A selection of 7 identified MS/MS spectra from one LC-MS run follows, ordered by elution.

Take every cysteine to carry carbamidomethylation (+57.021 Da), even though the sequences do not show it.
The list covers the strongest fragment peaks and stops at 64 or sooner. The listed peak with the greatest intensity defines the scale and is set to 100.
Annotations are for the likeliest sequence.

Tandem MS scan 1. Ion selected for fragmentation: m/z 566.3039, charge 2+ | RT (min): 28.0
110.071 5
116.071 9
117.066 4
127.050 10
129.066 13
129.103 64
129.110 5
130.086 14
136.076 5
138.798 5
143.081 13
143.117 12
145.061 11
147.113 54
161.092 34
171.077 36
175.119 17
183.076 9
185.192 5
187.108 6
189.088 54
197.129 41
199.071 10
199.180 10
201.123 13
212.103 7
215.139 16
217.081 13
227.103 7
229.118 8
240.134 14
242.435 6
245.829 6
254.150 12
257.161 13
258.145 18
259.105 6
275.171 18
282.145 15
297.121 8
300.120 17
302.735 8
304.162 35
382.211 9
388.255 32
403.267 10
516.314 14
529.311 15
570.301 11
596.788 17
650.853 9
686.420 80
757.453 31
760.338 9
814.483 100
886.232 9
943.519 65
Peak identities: internal GA at 129.066; y1-H2O at 129.103; y1-NH3 at 130.086; y1 at 147.113; a2 at 161.092; b2-H2O at 171.077; b2 at 189.088; internal SE-H2O at 199.071; internal SE at 217.081; y2-H2O at 257.161; y2-NH3 at 258.145; y2 at 275.171; b3-H2O at 300.120; y3 at 388.255; y4 at 516.314; y6 at 686.420; y7 at 757.453; y8 at 814.483; y9 at 943.519
What it could be:
#1 TSEGAGLQLQK 99%
Monoisotopic mass: 1130.5932 Da
Matched intensity: 62%

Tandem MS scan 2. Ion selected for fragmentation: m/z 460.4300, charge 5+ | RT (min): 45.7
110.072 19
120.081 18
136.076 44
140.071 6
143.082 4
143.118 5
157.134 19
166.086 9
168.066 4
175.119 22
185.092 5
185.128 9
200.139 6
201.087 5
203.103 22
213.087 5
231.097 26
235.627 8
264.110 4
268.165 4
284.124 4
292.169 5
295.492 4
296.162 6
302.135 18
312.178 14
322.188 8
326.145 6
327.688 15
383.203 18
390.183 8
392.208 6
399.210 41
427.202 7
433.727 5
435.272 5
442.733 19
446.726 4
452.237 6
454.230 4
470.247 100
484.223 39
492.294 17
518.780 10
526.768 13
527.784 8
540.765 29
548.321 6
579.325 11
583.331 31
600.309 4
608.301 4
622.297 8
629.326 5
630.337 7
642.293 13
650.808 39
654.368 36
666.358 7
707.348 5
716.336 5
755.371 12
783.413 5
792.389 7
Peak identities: Imm-H at 110.072; Imm-Y at 136.076; internal AI-CO at 157.134; y1 at 175.119; internal AI at 185.128; internal EA at 201.087; internal TE-CO at 203.103; internal TE-H2O at 213.087; internal TE at 231.097; y4^2+ at 235.627; internal TEA-H2O at 284.124; y5^2+ at 292.169; y8^3+ at 295.492; internal TEA at 302.135; y2 at 312.178; b3 at 326.145; y6^2+ at 327.688; y7-H2O^2+ at 383.203; y7^2+ at 392.208; y3 at 399.210; b7^2+ at 427.202; y8-H2O^2+ at 433.727; y8^2+ at 442.733; y4-H2O at 452.237; y4 at 470.247; b8^2+ at 484.223; y10-H2O^2+ at 518.780; y10^2+ at 527.784; b9^2+ at 540.765; y5 at 583.331; y11-H2O^2+ at 600.309; b10^2+ at 622.297; b11-NH3^2+ at 642.293; b11^2+ at 650.808; y6 at 654.368; b12^2+ at 707.348; b6 at 716.336; y7 at 783.413
What it could be:
#1 STHYNLHNLYGLTEAIASHR picked at isotope +1 90%
Monoisotopic mass: 2296.1349 Da
Matched intensity: 78%

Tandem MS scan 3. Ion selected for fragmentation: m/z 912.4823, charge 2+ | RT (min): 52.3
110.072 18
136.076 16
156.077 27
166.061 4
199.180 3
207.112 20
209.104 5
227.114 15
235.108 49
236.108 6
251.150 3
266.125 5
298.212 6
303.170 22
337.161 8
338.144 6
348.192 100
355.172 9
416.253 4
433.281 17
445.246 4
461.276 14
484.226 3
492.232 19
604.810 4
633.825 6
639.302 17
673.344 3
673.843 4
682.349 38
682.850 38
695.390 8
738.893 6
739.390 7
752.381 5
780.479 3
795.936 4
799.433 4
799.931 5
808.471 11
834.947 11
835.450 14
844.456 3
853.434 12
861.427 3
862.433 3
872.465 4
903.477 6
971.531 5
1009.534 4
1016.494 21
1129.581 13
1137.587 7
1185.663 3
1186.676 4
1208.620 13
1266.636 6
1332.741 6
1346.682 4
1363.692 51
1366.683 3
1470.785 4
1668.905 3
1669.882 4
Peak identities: Imm-H at 110.072; Imm-Y at 136.076; y1 at 156.077; a2 at 207.112; y2-H2O at 209.104; y2 at 227.114; b2 at 235.108; internal HL at 251.150; internal HQ at 266.125; internal ALL at 298.212; y3-H2O at 337.161; y3-NH3 at 338.144; b3 at 348.192; y3 at 355.172; a4 at 433.281; b4 at 461.276; y4 at 492.232; y10^2+ at 633.825; y5 at 639.302; y11-H2O^2+ at 673.344; y11-NH3^2+ at 673.843; y11^2+ at 682.349; y11^2+ isotope at 682.850; b6 at 695.390; y12^2+ at 738.893; y12^2+ isotope at 739.390; y6 at 752.381; a7 at 780.479; b13^2+ at 799.433; b13^2+ isotope at 799.931; b7 at 808.471; b14^2+ at 834.947; b14^2+ isotope at 835.450; y7 at 853.434; precursor-H2O^2+ at 903.477; b8 at 971.531; y8 at 1016.494; y9 at 1129.581; b10 at 1185.663; b10 isotope at 1186.676; y10 at 1266.636; b11 at 1332.741; y11 at 1363.692; b14 at 1668.905
What it could be:
#1 YALLPHLYTLFHQAH 99%
Monoisotopic mass: 1822.9519 Da
Matched intensity: 86%

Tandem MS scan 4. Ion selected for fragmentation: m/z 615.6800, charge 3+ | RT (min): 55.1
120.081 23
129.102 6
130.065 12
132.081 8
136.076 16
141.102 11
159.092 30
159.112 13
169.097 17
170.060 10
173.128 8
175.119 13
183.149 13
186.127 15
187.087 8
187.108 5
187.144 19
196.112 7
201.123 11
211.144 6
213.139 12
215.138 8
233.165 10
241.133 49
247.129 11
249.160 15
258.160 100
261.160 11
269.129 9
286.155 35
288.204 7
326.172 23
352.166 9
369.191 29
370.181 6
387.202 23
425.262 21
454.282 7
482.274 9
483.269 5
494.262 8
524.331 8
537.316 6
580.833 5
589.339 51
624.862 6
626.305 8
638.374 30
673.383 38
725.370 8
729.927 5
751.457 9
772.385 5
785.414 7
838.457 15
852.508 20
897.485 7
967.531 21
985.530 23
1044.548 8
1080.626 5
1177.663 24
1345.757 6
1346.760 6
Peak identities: internal PA-CO at 141.102; Imm-W at 159.092; internal PA at 169.097; internal VT-CO at 173.128; y1 at 175.119; internal LP-CO at 183.149; internal TL-CO at 187.144; internal VT at 201.123; internal LP at 211.144; internal TL at 215.138; a2 at 258.160; b2 at 286.155; y2 at 288.204; internal PLD at 326.172; b3-H2O at 369.191; b3 at 387.202; y3 at 425.262; b4-H2O at 482.274; internal PAPLD at 494.262; y4 at 524.331; y10^2+ at 589.339; y11^2+ at 624.862; y5 at 638.374; y12^2+ at 673.383; y13^2+ at 729.927; y6 at 751.457; y7 at 852.508; y8 at 967.531; y9 at 1080.626; y10 at 1177.663; y12 at 1345.757; y12 isotope at 1346.760
What it could be:
#1 WVTLPAPLDTINVHLR 90%
Monoisotopic mass: 1844.0309 Da
Matched intensity: 63%

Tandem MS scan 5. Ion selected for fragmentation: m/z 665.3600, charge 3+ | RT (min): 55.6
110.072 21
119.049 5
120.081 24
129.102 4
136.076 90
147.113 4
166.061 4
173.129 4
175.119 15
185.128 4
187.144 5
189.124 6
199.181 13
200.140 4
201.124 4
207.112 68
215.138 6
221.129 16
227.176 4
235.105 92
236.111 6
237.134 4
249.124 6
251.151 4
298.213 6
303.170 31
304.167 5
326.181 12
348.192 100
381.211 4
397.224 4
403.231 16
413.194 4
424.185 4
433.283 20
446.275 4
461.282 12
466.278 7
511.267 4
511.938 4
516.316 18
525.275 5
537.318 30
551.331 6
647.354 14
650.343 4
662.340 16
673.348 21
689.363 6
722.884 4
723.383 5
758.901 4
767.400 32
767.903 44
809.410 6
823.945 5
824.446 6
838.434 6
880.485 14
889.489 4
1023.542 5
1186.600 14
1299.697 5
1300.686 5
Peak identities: Imm-H at 110.072; Imm-F at 120.081; Imm-Y at 136.076; internal AL at 185.128; internal TL-CO at 187.144; y2 at 189.124; internal LL-CO at 199.181; a2 at 207.112; internal TL at 215.138; internal LL at 227.176; b2 at 235.105; internal HV at 237.134; internal HL at 251.151; internal ALL at 298.213; y3 at 326.181; b3 at 348.192; y4 at 397.224; internal FHQ at 413.194; a4 at 433.283; b4 at 461.282; internal PHLY at 511.267; y5 at 525.275; y11^2+ at 650.343; y6 at 662.340; y13-NH3^2+ at 758.901; y13^2+ at 767.400; y13^2+ isotope at 767.903; y7 at 809.410; y14^2+ at 823.945; y14^2+ isotope at 824.446; y15^2+ at 880.485; y9 at 1023.542; y10 at 1186.600; y11 at 1299.697
What it could be:
#1 YALLPHLYTLFHQAHVA 99%
Monoisotopic mass: 1993.0574 Da
Matched intensity: 72%

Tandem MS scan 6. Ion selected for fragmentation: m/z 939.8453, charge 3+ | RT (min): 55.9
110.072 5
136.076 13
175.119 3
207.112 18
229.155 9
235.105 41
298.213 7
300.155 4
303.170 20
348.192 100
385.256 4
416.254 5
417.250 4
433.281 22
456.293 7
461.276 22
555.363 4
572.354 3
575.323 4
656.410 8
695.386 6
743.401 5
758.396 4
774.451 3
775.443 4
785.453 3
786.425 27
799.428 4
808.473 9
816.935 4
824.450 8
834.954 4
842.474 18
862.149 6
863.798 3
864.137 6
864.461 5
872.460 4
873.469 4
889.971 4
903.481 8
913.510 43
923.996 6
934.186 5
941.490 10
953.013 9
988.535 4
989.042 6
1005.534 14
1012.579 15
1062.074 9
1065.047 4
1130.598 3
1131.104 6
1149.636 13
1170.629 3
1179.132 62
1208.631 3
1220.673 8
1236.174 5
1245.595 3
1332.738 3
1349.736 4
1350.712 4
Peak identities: Imm-H at 110.072; Imm-Y at 136.076; a2 at 207.112; y2 at 229.155; b2 at 235.105; internal ALL at 298.213; b3 at 348.192; y3 at 385.256; a4 at 433.281; y4 at 456.293; b4 at 461.276; y5 at 555.363; y11^2+ at 575.323; y6 at 656.410; b6 at 695.386; y14^2+ at 743.401; y7 at 785.453; b13^2+ at 799.428; b7 at 808.473; y15^2+ at 816.935; b14^2+ at 834.954; y8 at 842.474; y16^2+ at 873.469; b15^2+ at 903.481; y9 at 913.510; y17^2+ at 923.996; b16^2+ at 953.013; b17^2+ at 988.535; b17^2+ isotope at 989.042; y18^2+ at 1005.534; y10 at 1012.579; y19^2+ at 1062.074; y20^2+ at 1130.598; y20^2+ isotope at 1131.104; y11 at 1149.636; y21-NH3^2+ at 1170.629; y21^2+ at 1179.132; b22-NH3^2+ at 1208.631; y12 at 1220.673; b11 at 1332.738
What it could be:
#1 YALLPHLYTLFHQAHVAGETVARPL 99%
Monoisotopic mass: 2816.5126 Da
Matched intensity: 78%

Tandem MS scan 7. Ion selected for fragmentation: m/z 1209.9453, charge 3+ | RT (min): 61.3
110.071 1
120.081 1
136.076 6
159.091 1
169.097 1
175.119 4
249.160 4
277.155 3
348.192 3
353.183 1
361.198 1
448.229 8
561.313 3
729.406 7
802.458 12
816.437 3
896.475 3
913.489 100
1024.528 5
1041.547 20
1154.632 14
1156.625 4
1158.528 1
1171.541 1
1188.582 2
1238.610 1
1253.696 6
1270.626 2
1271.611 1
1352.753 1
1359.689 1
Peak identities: Imm-H at 110.071; Imm-F at 120.081; Imm-Y at 136.076; Imm-W at 159.091; internal PA at 169.097; y1 at 175.119; a2 at 249.160; b2 at 277.155; b3 at 348.192; internal PSPA at 353.183; y2 at 361.198; y3 at 448.229; y4 at 561.313; y6 at 729.406; y7 at 816.437; y8 at 913.489; y9-NH3 at 1024.528; y9 at 1041.547; y10 at 1154.632; b12 at 1171.541; y11 at 1253.696; y12 at 1352.753
What it could be:
#1 YLALEDGGSAHGVFLLNSNAMDVVLQPSPALSWR 90%
Monoisotopic mass: 3626.8192 Da
Matched intensity: 87%

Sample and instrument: The sample originates from Homo sapiens. The fragments were produced by HCD.